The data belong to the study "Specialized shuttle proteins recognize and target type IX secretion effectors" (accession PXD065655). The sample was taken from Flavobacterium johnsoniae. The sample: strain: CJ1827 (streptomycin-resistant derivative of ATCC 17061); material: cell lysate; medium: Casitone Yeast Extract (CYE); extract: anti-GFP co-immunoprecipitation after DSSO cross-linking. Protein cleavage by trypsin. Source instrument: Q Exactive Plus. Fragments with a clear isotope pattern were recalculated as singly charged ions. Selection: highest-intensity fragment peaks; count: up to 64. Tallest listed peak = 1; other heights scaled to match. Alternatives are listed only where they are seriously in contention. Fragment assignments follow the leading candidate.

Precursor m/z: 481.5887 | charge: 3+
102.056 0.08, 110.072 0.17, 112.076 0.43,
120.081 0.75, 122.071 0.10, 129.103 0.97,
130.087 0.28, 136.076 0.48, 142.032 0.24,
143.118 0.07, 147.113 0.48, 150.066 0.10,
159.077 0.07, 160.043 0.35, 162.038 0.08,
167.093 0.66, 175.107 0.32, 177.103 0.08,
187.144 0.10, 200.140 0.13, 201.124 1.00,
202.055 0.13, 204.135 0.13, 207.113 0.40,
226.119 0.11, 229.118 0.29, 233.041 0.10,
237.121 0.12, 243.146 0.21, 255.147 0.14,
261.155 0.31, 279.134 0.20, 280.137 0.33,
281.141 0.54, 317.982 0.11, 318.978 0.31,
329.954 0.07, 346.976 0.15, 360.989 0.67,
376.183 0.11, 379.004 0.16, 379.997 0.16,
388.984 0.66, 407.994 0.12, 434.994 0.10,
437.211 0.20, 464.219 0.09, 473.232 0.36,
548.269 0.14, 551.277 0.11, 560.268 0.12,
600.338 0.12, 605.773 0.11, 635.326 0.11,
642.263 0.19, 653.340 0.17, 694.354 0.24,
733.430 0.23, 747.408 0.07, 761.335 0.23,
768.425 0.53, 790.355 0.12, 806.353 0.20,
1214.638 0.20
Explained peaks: 201.12 (a2+), 129.10 (y1-H2O+), 147.11 (y1+), 473.23 (y4+), 229.12 (b2+), 130.09 (y1-NH3+), 1214.64 (y11+), 204.14 (y2+), 237.12 (y4++), 560.27 (y5+), 551.28 (y10++), 376.18 (y3+)
Top candidate: DILADKNISPD(cam)GK 0.65